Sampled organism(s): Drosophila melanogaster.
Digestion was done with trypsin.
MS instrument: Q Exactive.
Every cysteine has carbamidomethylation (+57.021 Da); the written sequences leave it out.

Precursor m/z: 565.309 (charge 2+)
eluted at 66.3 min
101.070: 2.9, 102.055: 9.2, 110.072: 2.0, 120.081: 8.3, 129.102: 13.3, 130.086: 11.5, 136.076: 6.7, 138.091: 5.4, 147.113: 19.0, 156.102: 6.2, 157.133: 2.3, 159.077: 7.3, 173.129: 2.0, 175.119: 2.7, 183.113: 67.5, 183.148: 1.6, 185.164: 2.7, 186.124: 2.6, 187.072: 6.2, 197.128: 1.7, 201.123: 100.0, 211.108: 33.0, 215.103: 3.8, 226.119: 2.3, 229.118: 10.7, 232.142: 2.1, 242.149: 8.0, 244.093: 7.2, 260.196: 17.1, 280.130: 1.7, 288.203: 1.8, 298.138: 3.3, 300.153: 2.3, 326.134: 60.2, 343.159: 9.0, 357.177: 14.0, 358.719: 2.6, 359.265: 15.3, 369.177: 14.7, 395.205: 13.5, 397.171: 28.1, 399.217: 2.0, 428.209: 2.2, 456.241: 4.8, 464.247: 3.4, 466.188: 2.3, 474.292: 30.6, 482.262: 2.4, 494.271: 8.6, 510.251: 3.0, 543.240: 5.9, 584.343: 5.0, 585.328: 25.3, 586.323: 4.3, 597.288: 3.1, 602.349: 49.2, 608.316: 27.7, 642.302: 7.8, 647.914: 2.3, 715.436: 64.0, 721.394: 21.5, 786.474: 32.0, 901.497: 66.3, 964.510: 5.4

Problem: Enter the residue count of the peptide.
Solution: The peptide is 10 residues long.

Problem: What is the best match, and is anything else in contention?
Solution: EVDALQDVLK
ID confidence: 0.99

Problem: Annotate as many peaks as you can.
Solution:
y1: 147.113
y2: 260.196
y3: 359.265
y4: 474.292
y5: 602.349
y6: 715.436
y7: 786.474
y8: 901.497
b2: 229.118
y1-H2O: 129.102
y1-NH3: 130.086
y5-H2O: 584.343
y5-NH3: 585.328
b2-H2O: 211.108
b3-H2O: 326.134
b4-H2O: 397.171
b5-H2O: 510.251
a1: 102.055
a2: 201.123
internal DA-CO: 159.077
internal DA: 187.072
internal VD: 215.103
internal LQ: 242.149
internal QD: 244.093
internal DAL: 300.153
internal QDV: 343.159
internal LQD: 357.177
Q immonium: 101.070

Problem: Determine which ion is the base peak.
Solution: You are looking at a2 at m/z 201.123, which corresponds to the first 2 residues (EV), charge 1+, minus CO.

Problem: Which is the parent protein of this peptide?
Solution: Male fertility factor kl5 (kl-5, Q5LJN5), residues 3154 to 3163.

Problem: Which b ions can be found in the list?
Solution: b2.

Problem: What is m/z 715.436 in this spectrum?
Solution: m/z 715.436: y6, the last 6 residues (LQDVLK), charge 1+.